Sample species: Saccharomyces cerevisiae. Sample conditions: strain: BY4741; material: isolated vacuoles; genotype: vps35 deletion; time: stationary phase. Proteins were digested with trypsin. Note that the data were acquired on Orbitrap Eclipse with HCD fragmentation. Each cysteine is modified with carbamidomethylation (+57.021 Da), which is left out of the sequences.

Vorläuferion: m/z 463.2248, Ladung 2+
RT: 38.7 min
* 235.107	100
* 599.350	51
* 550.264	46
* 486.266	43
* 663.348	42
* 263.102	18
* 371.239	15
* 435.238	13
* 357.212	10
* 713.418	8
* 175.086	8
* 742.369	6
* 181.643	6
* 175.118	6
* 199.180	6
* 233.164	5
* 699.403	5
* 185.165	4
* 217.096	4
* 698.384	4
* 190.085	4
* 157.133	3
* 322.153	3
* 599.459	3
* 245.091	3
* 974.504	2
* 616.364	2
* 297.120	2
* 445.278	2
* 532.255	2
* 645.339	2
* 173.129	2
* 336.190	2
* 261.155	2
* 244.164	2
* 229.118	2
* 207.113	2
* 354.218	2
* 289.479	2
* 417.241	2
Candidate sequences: {"DFIDLM(+15.99)R": "99%"}
Elemental formula: C40H64N10O13S | Cleavages seen: 5 of 6 | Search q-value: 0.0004 | Protein's organism: Saccharomyces cerevisiae | Observed mass: 924.435 Da
Labelled peaks:
y1 175.118
y2 322.153
y3 435.238
y4 550.264
y5 663.348
b2 263.102
y3-CH4SO 371.239
y4-CH4SO 486.266
y4-H2O 532.255
y5-CH4SO 599.350
y5-H2O 645.339
b2-H2O 245.091
a2 235.107
int ID 229.118